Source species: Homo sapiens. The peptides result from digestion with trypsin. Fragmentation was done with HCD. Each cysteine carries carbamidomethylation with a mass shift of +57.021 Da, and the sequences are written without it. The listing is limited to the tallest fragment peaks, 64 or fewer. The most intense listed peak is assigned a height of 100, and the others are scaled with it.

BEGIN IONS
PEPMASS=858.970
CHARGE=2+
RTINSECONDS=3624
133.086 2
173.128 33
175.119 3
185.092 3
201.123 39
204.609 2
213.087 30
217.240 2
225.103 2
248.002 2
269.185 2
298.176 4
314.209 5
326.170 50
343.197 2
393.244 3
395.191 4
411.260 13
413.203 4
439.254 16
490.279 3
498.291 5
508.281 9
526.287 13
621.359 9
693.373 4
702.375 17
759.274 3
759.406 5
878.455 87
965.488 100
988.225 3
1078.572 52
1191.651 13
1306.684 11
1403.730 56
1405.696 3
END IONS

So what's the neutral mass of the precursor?
Multiplying (m/z − 1.00728) by 2 gives a neutral mass of 1715.925 Da.

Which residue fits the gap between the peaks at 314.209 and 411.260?
A residue mass of 97.053, that of proline (P), matches the observed gap of 97.051.

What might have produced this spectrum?
SILPDLLSPYQMAIR
Estimated confidence: confident
Lower-ranked matches: none found

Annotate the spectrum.
- 175.12: y1+
- 490.28: y4+
- 878.46: y7+
- 965.49: y8+
- 1078.57: y9+
- 1191.65: y10+
- 1306.68: y11+
- 1403.73: y12+
- 702.38: y12++
- 201.12: b2+
- 314.21: b3+
- 411.26: b4+
- 526.29: b5+
- 508.28: b5-H2O+
- 621.36: b6-H2O+
- 173.13: a2+
- 498.29: a5+
- 185.09: internal-SP
- 213.09: internal-PD
- 298.18: internal-LSP
- 326.17: internal-LPD
- 439.25: internal-ILPD

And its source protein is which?
Leucine-rich repeat-containing protein 27 (LRRC27, Q9C0I9), residues 317 to 331.